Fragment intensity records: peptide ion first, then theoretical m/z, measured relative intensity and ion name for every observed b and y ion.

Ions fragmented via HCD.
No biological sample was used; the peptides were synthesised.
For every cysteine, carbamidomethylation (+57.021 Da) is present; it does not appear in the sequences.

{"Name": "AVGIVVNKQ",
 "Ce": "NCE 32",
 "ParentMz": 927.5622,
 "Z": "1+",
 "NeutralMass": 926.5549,
 "mass_to_charge": [147.076,171.113,228.134,275.171,341.218,389.214,440.287,488.283,539.355,587.351,653.398,757.457,781.493],
 "ab": [600,1300,3601,3601,9999,4799,7201,3701,1800,2300,500,1200,600],
 "ann": ["y1","b2","b3","y2","b4","y3","b5","y4","b6","y5","b7","y7","b8"]}

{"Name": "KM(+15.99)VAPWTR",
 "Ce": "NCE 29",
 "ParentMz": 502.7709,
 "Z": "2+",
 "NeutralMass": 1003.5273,
 "mass_to_charge": [175.119,276.138,280.153,375.206,438.723,446.243,559.299,630.336,729.404,830.423,876.440],
 "ab": [1500,1100,200,500,500,900,6601,5600,9999,100,5400],
 "ann": ["y1","b2","y4++","b3","y7++","b4","y4","y5","y6","b7","y7"]}

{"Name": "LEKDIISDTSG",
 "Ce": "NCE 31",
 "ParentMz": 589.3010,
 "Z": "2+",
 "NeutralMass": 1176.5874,
 "mass_to_charge": [163.071,243.134,264.119,356.716,371.229,379.146,400.232,457.745,466.178,486.256,508.269,551.785,579.262,599.340,712.424,799.456,914.483,935.468,1015.531,1064.511],
 "ab": [9999,2700,3000,200,600,400,200,1600,1200,3000,1899,100,700,4499,3999,900,1899,1100,1100,400],
 "ann": ["y2","b2","y3","b6++","b3","y4","b7++","b8++","y5","b4","b9++","b10++","y6","b5","b6","b7","b8","y9","b9","y10"]}

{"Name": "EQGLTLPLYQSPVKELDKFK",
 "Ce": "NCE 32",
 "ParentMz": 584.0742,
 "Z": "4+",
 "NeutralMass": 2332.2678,
 "mass_to_charge": [147.113,258.108,294.181,315.130,422.276,428.214,454.266,494.605,529.262,537.303,552.327,564.650,595.843,602.345,642.346,650.387,659.872,739.398,741.404,779.430,797.946,846.472,852.483,903.014,907.525,953.538,1006.593,1103.646,1190.678,1318.737,1481.800],
 "ab": [729,833,1771,417,1562,417,417,208,1771,521,1042,9999,2084,312,2084,521,1459,104,8022,833,4062,8334,208,208,625,208,104,1146,1042,208,104],
 "ann": ["y1","b2","y2","b3","y3","b4","y7++","y12+++","b5","y4","y9++","y14+++","y10++","y15+++","b6","y5","y11++","b7","y12++","y6","y13++","y14++","b8","y15++","y7","y16++","y8","y9","y10","y11","y12"]}

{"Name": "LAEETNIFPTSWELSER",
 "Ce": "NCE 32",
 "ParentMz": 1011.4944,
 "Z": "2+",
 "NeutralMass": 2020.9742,
 "mass_to_charge": [175.119,185.128,304.162,314.171,391.194,443.214,504.278,544.261,552.770,626.304,633.320,658.304,771.388,819.400,906.432,918.457,1007.479,1104.532,1251.600,1364.684,1478.727,1579.775,1708.818],
 "ab": [700,1200,300,900,700,600,900,300,200,100,500,1000,900,500,600,200,500,9999,7699,1200,1000,600,200],
 "ann": ["y1","b2","y2","b3","y3","b4","y4","b5","y9++","y10++","y5","b6","b7","y6","y7","b8","y8","y9","y10","y11","y12","y13","y14"]}

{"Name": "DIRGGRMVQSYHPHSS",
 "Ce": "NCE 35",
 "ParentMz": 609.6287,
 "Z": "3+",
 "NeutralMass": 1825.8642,
 "mass_to_charge": [106.050,193.082,229.118,328.185,330.141,385.219,427.194,443.240,499.262,507.269,550.785,632.317,664.812,700.846,721.833,749.373,817.902,1263.626],
 "ab": [800,400,300,200,1300,200,2300,200,200,800,600,2600,100,9999,200,600,100,100],
 "ann": ["y1","y2","b2","b6++","y3","b3","y4","b8++","b5","b9++","b10++","b11++","y11++","b12++","y13++","b13++","b14++","b11"]}

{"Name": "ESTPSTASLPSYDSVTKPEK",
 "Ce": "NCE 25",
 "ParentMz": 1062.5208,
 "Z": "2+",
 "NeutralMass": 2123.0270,
 "mass_to_charge": [318.130,373.208,501.303,502.214,602.351,603.262,674.299,761.331,788.451,811.917,874.415,903.478,903.960,954.483,998.000,1066.542,1153.573,1250.626,1336.590,1363.710,1450.742,1521.780,1622.827,1709.859,1751.833,1806.912],
 "ab": [200,3000,500,200,600,200,400,400,900,400,900,300,7499,1100,600,200,400,9999,200,1200,2300,1100,400,300,300,300],
 "ann": ["b3","y3","y4","b5","y5","b6","b7","b8","y7","y15++","b9","y8","y17++","y18++","y19++","y9","y10","y11","b13","y12","y13","y14","y15","y16","b17","y17"]}

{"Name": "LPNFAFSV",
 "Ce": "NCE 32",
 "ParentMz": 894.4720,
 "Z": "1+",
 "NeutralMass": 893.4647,
 "mass_to_charge": [205.118,211.144,325.187,352.187,472.255,543.293,570.292,690.361,777.393,781.388],
 "ab": [1132,3208,7734,944,7924,9999,566,3584,1132,2641],
 "ann": ["y2","b2","b3","y3","b4","b5","y5","b6","b7","y7"]}